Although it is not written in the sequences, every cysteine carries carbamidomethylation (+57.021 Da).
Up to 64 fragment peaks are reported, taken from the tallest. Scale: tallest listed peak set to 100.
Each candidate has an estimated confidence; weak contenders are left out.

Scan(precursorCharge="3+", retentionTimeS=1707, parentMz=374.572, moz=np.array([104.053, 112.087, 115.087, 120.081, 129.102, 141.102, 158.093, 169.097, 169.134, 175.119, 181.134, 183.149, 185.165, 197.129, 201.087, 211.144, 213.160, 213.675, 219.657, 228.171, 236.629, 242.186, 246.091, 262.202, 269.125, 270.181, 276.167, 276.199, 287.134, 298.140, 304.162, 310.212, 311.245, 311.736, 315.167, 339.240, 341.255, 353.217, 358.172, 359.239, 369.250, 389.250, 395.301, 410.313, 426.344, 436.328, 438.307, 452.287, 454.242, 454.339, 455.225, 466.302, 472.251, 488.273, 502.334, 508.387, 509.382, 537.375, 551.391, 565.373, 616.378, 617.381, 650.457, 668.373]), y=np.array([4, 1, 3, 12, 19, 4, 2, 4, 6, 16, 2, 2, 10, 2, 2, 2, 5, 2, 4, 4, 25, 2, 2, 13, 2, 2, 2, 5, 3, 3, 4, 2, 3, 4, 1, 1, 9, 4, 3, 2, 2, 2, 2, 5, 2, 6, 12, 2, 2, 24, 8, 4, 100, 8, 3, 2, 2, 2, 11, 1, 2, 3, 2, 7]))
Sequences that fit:
- LVKIPVPAER	99%
PTMs: none | Theoretical neutral mass: 1120.6968 Da | Matched intensity: 70% | Protein match: Segment polarity protein dishevelled homolog DVL-2 (DVL2, O14641) | Observed mass: 1120.694 Da | Order not shown by the fragments: L1-V2, P7-A8
Peaks accounted for: 472.25 = y4, 236.63 = y4^2+, 454.34 = b4, 175.12 = y1, 438.31 = VKIP internal, 551.39 = b5, 185.17 = a2, 341.26 = b3, 455.23 = y4-17, 668.37 = y6, 436.33 = b4-18, 169.13 = PV-28 internal, 213.16 = b2, 276.20 = b5^2+, 169.10 = PA internal, 304.16 = y2, 141.10 = PA-28 internal, 228.17 = VK internal, 358.17 = y3-17, 287.13 = y2-17, 298.14 = PAE internal, 158.09 = y1-17, 211.14 = IP internal, 183.15 = IP-28 internal, 310.21 = IPV internal, 650.46 = b6, 426.34 = a4, 197.13 = PV internal, 242.19 = KI internal, 454.24 = y4-18, 201.09 = AE internal, 339.24 = KIP internal, 112.09 = R-17 immonium

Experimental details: The sample was taken from Homo sapiens. The study examines how casein kinase 1 epsilon (CK1ε) controls the conformation of Dishevelled-3 (DVL3) in the Wnt pathway. For mass spectrometry, FLAG-DVL3 was overexpressed in HEK293 cells with or without the studied kinase, immunoprecipitated and gel-separated, and the DVL3 band was analysed for protein identification and phosphosites. The sample: strain: HEK293; material: immunoprecipitated FLAG-DVL3 gel band from cells; genotype: FLAG-DVL3 overexpression; extract: in-gel trypsin/chymotrypsin digest, unenriched; method: nanoLC-MS/MS DDA HCD, 65 min gradient. Proteins were cut into peptides with trypsin. Fragment ions were generated by HCD.